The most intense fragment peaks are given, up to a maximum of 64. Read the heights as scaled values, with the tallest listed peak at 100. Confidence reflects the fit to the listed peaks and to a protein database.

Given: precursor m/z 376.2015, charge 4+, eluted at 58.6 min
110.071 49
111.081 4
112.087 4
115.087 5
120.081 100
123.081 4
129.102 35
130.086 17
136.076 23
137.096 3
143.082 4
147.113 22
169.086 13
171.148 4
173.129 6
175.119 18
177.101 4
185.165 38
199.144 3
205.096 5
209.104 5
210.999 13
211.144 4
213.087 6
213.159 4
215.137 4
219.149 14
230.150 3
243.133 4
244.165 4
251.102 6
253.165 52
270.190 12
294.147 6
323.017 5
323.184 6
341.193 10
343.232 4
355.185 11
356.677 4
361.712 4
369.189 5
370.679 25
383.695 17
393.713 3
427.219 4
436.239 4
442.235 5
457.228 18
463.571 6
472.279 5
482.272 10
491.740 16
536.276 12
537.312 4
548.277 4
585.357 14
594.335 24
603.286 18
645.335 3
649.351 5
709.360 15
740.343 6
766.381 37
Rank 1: IRPDYAHIELM[Oxidation]K (near certain, 99%)
PTMs: oxidation on M11; Chemical formula: C67H108N18O19S; Calculated mass: 1500.7759 Da; Mass error: +0.7 ppm; Bonds covered: 10 of 11; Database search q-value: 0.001; Residues the ladder does not order: P3-D4
Identified fragments: 147.113 [y1], 294.147 [y2], 536.276 [y4], 393.713 [y6++], 463.571 [y11+++], 270.190 [b2], 482.272 [b4], 645.335 [b5], 427.219 [b7++], 548.277 [b9++], 129.102 [y1-H2O], 130.086 [y1-NH3], 230.150 [y2-CH4SO], 343.232 [y3-CH4SO], 472.279 [y4-CH4SO], 585.357 [y5-CH4SO], 361.712 [y6-CH4SO++], 253.165 [b2-NH3], 175.119 [b3-H2O++], 369.189 [internal RPD], 110.071 [immonium H], 112.087 [immonium R-NH3], 136.076 [immonium Y]

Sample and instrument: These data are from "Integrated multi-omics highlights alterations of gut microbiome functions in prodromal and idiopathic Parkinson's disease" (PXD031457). The sample: organism: human gut metagenome; material: feces. Cleaved with trypsin. Acquisition instrument: Q Exactive HF.